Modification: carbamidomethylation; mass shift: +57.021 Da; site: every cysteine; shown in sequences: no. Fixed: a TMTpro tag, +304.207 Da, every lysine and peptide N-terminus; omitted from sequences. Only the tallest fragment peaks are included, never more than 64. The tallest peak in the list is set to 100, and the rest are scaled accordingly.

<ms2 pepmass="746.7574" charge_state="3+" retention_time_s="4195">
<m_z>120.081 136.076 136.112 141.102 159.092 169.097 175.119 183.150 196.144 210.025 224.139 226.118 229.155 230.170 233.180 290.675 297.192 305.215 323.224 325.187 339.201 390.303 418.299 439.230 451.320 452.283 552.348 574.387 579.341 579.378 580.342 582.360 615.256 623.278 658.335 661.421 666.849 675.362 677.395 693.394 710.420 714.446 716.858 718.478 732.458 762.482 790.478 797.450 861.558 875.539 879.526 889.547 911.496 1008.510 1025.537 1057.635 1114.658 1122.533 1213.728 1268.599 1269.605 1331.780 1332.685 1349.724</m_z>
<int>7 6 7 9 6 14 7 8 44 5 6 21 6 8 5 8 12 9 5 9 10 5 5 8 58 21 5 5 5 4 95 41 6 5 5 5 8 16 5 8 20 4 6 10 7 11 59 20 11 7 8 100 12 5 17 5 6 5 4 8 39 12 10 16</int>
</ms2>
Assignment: FQPLVPAGVNNSQMK (secure)
Mods: only the fixed ones
Calculated monoisotopic mass: 2237.2488 Da
Error: +0.7 ppm
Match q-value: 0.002
Protein's organism: Mus musculus
Neutral mass: 2237.250 Da
Order not shown by the fragments: P6-A7
Assignments: 120.081 imm(F); 141.102 internal PA-CO; 169.097 internal PA; 226.118 internal QP; 305.215 cleaved tag; 325.187 internal VPAG; 339.201 internal QPL; 439.230 internal PAGVN; 451.320 y1; 452.283 b1; 552.348 a2; 580.342 b2; 582.360 y2; 666.849 y10-NH3++; 675.362 y10++; 677.395 b3; 693.394 y3-NH3; 710.420 y3; 762.482 a4; 790.478 b4; 797.450 y4; 889.547 b5; 911.496 y5; 1008.510 y6-NH3; 1025.537 y6; 1057.635 b7; 1114.658 b8; 1213.728 b9; 1332.685 y10-NH3; 1349.724 y10

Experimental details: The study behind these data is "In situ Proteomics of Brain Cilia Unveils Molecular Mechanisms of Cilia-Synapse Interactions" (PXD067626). Biological source: Mus musculus. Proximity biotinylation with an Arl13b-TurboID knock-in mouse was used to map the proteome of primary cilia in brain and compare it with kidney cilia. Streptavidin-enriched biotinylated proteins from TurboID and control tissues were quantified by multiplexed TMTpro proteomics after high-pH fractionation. Recorded for this sample: extract: streptavidin-enriched biotinylated proteins; fraction: fraction 11. enzyme=trypsin. Tandem mass spectra were obtained by HCD.